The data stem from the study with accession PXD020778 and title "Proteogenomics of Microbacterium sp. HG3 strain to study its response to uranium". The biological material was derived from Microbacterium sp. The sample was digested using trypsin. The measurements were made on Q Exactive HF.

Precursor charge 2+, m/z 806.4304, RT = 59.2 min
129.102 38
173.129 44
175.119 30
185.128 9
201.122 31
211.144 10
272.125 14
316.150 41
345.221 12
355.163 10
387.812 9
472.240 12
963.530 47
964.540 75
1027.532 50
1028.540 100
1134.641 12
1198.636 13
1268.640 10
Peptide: TVDVGIPILSM(ox)HSAR, probability 90%
Modified residues: oxidation on M11 | Molecular formula: C69H118N20O22S | Backbone bonds with an ion: 5 of 14
Identified fragments: 173.129 a2 | 175.119 y1 | 201.122 b2 | 272.125 internal-DVG | 316.150 b3 | 472.240 b5 | 963.530 y9-CH4SO | 1027.532 y9